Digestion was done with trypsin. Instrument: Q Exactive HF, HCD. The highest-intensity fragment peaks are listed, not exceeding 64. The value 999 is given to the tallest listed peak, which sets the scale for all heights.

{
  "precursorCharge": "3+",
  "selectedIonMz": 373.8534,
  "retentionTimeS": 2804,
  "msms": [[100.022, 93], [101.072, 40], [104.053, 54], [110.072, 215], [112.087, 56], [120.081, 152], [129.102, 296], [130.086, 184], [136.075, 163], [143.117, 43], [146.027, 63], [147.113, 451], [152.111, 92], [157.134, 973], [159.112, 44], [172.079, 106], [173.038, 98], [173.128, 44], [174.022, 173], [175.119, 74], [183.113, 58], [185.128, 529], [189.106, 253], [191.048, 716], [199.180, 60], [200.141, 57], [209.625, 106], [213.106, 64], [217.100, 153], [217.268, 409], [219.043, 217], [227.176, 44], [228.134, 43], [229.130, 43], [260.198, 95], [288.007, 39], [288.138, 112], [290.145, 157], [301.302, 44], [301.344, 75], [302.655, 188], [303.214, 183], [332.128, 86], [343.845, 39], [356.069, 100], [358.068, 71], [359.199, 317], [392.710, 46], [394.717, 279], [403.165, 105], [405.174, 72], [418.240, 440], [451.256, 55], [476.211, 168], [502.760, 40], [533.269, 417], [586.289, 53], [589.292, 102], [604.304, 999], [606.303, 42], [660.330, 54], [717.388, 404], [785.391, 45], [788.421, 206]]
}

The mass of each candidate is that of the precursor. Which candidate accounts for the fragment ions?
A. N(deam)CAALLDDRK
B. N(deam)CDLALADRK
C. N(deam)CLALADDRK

Candidate C: N(deam)CLALADDRK.

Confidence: firm, 99%
Labelled peaks: 112.087 -> immonium R-NH3; 129.102 -> y1-H2O; 130.086 -> y1-NH3; 147.113 -> y1; 152.111 -> y2++; 157.134 -> internal LA-CO; 185.128 -> internal LA; 189.106 -> internal CL-CO; 191.048 -> a2; 209.625 -> y3++; 217.100 -> internal CL; 219.043 -> b2; 288.138 -> internal CLA; 302.655 -> y5++; 303.214 -> y2; 332.128 -> b3; 359.199 -> y6++; 394.717 -> y7++; 403.165 -> b4; 418.240 -> y3; 451.256 -> y8++; 502.760 -> y9++; 533.269 -> y4; 586.289 -> y5-H2O; 604.304 -> y5; 717.388 -> y6; 788.421 -> y7